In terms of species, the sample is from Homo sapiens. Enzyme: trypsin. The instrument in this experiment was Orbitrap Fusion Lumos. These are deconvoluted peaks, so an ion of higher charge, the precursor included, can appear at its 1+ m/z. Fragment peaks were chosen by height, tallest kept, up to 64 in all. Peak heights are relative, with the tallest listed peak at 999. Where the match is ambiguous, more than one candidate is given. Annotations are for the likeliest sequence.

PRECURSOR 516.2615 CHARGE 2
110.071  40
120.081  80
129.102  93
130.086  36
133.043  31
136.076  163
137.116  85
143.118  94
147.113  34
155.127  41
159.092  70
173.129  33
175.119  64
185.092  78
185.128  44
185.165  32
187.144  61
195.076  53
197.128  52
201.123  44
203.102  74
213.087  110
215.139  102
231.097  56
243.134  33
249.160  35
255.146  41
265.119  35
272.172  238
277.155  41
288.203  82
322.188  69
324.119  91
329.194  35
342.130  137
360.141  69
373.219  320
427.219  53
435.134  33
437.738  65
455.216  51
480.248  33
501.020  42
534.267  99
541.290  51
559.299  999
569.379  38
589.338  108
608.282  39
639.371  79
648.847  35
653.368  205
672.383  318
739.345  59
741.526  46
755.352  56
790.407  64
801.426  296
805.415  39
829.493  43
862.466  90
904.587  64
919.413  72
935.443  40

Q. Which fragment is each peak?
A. [(159.09, "imm. W"), (175.12, "y1"), (203.10, "a2"), (213.09, "b2-H2O"), (215.14, "EI-CO internal"), (231.10, "b2"), (243.13, "EI internal"), (255.15, "y2-NH3"), (272.17, "y2"), (342.13, "b3-H2O"), (360.14, "b3"), (373.22, "y3"), (455.22, "b4-H2O"), (541.29, "y4-H2O"), (559.30, "y4"), (672.38, "y5"), (801.43, "y6")]

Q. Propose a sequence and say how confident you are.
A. ETEIWTPR
Confidence in the match: firm

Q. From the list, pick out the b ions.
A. b2 and b3.

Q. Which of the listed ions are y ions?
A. y1, y2, y3, y4, y5 and y6.